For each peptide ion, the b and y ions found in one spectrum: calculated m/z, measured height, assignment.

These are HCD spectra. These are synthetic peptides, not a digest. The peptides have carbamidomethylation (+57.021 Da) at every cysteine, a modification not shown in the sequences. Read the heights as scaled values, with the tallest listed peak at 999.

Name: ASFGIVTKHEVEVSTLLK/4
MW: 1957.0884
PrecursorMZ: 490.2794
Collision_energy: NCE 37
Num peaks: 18
147.113 999 y1
159.076 361 b2
187.144 144 y3^2
260.197 533 y2
363.166 64 b4
373.281 95 y3
474.329 72 y4
535.785 52 b10^2
561.361 324 y5
577.824 302 y10^2
660.429 148 y6
692.396 99 y12^2
741.930 207 y13^2
789.472 210 y7
826.983 151 y15^2
888.540 217 y8
1017.583 182 y9
1154.642 244 y10

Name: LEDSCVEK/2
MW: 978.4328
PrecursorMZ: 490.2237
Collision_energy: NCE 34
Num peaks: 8
147.113 403 y1
243.134 158 b2
276.155 210 y2
375.224 121 y3
535.254 61 y4
622.286 306 y5
737.313 999 y6
866.356 634 y7

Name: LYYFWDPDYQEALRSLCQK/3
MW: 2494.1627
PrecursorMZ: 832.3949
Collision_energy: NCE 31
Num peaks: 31
147.113 23 y1
275.171 35 y2
277.155 543 b2
435.202 69 y3
440.218 194 b3
488.274 4 y8^2
548.286 12 y4
552.795 5 y9^2
587.286 19 b4
616.824 11 y10^2
635.318 32 y5
698.356 130 y11^2
755.870 29 y12^2
773.366 16 b5
791.419 49 y6
804.396 999 y13^2
861.909 254 y14^2
888.393 6 b6
904.503 23 y7
954.949 269 y15^2
975.540 43 y8
1028.483 165 y16^2
1104.583 43 y9
1110.015 126 y17^2
1111.007 114 b17^2
1191.547 12 y18^2
1232.642 33 y10
1395.705 23 y11
1510.732 7 y12
1607.785 34 y13
1722.812 6 y14

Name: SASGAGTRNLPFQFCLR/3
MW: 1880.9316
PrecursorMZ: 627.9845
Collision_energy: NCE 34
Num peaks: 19
159.076 261 b2
175.119 290 y1
431.188 63 b6
484.245 51 y7^2
595.302 168 y4
644.326 76 b13^2
723.361 213 y5
726.382 44 y11^2
754.893 368 y12^2
790.412 205 y13^2
802.380 68 b9
818.922 440 y14^2
854.417 73 b16^2
862.438 999 y15^2
870.429 143 y6
897.957 48 y16^2
915.464 72 b10
967.482 257 y7
1080.566 37 y8